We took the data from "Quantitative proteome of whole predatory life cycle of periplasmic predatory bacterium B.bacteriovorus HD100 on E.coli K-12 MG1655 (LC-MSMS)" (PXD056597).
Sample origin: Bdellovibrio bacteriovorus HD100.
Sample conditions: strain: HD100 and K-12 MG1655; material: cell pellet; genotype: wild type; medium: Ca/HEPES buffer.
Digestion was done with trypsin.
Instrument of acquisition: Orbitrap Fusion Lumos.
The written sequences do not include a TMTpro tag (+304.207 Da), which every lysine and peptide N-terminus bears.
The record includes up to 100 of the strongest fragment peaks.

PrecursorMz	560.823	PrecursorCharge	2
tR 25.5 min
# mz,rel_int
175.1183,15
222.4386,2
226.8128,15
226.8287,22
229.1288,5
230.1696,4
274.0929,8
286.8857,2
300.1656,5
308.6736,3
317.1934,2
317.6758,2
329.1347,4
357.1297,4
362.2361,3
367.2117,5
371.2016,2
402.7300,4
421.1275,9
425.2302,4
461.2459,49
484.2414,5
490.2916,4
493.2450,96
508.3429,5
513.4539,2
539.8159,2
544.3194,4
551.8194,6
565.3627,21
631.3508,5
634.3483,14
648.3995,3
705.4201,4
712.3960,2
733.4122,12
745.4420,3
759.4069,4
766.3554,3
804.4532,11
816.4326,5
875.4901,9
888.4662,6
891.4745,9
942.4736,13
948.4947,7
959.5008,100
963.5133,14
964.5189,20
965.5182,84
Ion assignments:
y1: 175.12
y3: 317.19
y6: 544.32
y7: 631.35
y8: 759.41
b1: 362.24
b2: 490.29
b4: 634.35
b5: 733.41
b6: 804.45
b7: 875.49
y2-NH3: 229.13
y3-NH3: 300.17
y4-NH3: 371.20
a5: 705.42
p-H2O 2+: 551.82
Leading candidate: GQSGVAAAR
Conf.: 0.99
Formula: C40[13C]7H82N14[15N]2O15
Calculated mass: 1119.6321 Da
Intensity explained: 16%
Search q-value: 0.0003
Source protein: Uncharacterized protein (Bd3062, Q6MIT6)
Location: 207-215
Organism: Bdellovibrio bacteriovorus
Residues whose order the peaks leave open: none